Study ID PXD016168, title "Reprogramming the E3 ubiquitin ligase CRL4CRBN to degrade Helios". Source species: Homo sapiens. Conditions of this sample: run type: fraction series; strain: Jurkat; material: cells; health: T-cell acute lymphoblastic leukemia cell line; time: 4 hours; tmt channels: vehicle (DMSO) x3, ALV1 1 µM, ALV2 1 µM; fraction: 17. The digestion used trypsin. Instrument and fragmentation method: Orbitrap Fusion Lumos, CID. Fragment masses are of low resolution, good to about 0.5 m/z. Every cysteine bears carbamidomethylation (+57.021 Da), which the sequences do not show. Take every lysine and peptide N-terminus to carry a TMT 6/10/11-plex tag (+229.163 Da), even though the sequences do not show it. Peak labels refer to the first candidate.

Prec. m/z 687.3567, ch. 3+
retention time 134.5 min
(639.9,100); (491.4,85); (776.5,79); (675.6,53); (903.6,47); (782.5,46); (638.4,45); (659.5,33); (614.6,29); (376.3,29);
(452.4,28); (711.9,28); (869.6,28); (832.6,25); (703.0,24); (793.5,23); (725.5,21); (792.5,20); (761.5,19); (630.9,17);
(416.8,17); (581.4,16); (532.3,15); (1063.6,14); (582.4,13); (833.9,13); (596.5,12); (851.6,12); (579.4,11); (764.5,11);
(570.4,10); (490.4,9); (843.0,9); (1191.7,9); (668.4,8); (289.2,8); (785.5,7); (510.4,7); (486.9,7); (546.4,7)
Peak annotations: y1 = 376.3, y2 = 491.4, y3 = 638.4, y4 = 725.5, y5 = 782.5, y6 = 869.6, y8^2 = 579.4, b5 = 761.5, b6 = 832.6, b6^2 = 416.8, b7 = 903.6, b7^2 = 452.4, b8 = 1063.6, b8^2 = 532.3, b9 = 1191.7, b10^2 = 639.9, b11^2 = 668.4, b12^2 = 711.9, b13^2 = 785.5, b14^2 = 843.0, y7-H2O^2 = 490.4, y8-H2O^2 = 570.4, b10-H2O^2 = 630.9, b11-H2O^2 = 659.5, b12-H2O^2 = 703.0, b13-H2O^2 = 776.5, b14-H2O^2 = 833.9, b4-H2O or b9^2 = 596.5, y5-H2O or y12-H2O^2 = 764.5
Leading candidate: IDGVFAACQSGSFDK [0.99]
Modifications: only the fixed ones
Elemental formula: C85[13C]8H144N20[15N]2O28S
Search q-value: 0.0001
Neutral mass: 2059.048 Da
Order not fixed by the main ion series: I1-F5